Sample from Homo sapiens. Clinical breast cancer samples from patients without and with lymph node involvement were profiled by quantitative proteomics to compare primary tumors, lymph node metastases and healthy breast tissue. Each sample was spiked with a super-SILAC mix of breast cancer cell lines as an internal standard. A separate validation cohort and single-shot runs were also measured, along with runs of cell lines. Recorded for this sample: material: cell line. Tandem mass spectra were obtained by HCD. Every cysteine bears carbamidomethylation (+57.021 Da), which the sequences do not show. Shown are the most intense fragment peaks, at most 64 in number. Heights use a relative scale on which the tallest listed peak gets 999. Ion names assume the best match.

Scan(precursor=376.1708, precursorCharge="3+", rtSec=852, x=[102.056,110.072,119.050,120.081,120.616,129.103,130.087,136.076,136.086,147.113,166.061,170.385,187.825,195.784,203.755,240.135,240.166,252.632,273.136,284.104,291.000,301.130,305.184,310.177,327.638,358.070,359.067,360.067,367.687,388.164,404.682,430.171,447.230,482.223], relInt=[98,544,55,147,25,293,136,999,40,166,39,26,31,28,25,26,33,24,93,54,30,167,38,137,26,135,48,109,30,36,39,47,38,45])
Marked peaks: [(102.06, "imm(E)"), (110.07, "imm(H)"), (129.10, "y1-H2O"), (130.09, "y1-NH3"), (136.08, "imm(Y)"), (147.11, "y1"), (273.14, "a2"), (301.13, "b2"), (310.18, "y2"), (388.16, "b3"), (404.68, "y6-H2O^2"), (430.17, "YEH internal"), (447.23, "y3"), (482.22, "y7^2")]
Rank 1: YHSYEHYK
Match probability: 45%
Lower-ranked matches: n/a
Observed mass: 1125.491 Da